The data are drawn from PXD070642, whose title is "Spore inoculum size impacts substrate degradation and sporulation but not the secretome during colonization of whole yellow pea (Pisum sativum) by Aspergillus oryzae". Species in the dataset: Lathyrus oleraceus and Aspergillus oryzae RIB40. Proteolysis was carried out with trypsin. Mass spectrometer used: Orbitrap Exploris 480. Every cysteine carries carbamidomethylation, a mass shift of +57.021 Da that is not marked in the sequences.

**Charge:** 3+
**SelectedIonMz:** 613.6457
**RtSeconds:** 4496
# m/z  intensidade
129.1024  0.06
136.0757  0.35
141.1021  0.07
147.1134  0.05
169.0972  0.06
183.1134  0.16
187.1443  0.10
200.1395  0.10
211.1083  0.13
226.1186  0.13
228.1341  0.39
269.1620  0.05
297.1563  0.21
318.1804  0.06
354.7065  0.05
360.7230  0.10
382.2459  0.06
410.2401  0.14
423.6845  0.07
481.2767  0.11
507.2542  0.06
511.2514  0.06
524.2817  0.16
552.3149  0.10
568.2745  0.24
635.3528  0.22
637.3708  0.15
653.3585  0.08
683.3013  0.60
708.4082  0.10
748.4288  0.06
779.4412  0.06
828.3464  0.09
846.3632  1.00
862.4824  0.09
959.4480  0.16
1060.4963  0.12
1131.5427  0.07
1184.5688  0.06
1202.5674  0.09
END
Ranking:
1. LNPAGAIAATIYDGSSW[+3.9949]K	probable, 85%
Formula: C82H127N21O27
Monoisotopic mass: 1837.9210 Da
Protein match: SspA (sspA, C5H8J4)
Residues: 280-297
Taxon: Aspergillus oryzae
Neutral mass: 1837.915 Da
Stretches of unproven order: L1-N2, P3-A6
Assigned peaks: y7 846.36 | y6 683.30 | b2 228.13 | imm Y 136.08 | y5 568.27 | int PAGA 297.16 | b6 524.28 | y8 959.45 | b7 637.37 | int PAGAI 410.24 | b2-NH3 211.11 | int PAG 226.12 | y9 1060.50 | int PAGAIA 481.28 | b8 708.41 | a2 200.14 | y11 1202.57 | b10-H2O 862.48 | y7-H2O 828.35 | y10 1131.54 | y7++ 423.68 | b6-NH3 507.25 | b9 779.44 | y4 511.25 | y2++ 169.10 | y1-H2O 129.10 | y11-H2O 1184.57 | y1 147.11